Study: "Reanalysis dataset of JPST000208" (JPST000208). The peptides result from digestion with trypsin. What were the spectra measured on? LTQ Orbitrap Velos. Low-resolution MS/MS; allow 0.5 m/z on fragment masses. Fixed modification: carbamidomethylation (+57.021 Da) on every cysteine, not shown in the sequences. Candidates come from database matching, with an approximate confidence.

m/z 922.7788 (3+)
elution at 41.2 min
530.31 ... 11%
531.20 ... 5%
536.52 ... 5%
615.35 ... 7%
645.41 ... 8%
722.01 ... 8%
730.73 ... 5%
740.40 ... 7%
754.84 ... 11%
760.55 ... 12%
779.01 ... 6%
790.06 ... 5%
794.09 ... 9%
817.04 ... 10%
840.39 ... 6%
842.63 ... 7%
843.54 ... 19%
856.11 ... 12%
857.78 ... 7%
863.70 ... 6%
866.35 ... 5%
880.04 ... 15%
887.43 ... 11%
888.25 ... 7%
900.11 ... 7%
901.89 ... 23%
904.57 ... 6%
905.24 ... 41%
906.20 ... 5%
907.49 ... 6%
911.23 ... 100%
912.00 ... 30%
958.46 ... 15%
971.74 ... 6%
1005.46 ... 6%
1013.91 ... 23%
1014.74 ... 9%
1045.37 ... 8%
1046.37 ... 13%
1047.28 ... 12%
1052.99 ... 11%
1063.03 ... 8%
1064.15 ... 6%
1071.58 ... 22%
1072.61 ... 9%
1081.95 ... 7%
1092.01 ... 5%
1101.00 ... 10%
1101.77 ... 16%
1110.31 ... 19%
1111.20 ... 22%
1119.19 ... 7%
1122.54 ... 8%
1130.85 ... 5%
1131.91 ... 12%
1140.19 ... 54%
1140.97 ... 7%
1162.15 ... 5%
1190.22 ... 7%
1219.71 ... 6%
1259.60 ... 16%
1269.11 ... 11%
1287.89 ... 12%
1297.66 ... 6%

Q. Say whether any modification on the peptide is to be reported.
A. The answer is no.

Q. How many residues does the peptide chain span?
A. Its length is 24 residues.

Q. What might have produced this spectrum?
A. EATSVHDLNDKLENEIANKDSMHR
Certainty: firm, 99%

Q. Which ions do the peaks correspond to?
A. {"530.31": "y4", "645.41": "y5", "887.43": "y7", "958.46": "y8", "779.01": "y13++", "1013.91": "y17++", "1140.19": "y19++", "760.55": "y19+++", "880.04": "y23+++", "740.40": "b7", "905.24": "b16++", "1119.19": "b20++", "1297.66": "y11-NH3", "1110.31": "b20-H2O++", "1287.89": "b23-H2O++", "1071.58": "y9 or y18++", "531.20": "y4 iso1", "888.25": "y7 iso1"}

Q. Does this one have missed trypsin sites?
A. Missed cleavages: 2; C-terminal to K11 and K19.

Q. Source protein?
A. Liprin-alpha-1 (PPFIA1, Q13136), residues 335 to 358.

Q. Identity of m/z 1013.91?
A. m/z 1013.91 = y17++; the last 17 residues (LNDKLENEIANKDSMHR), charge 2+.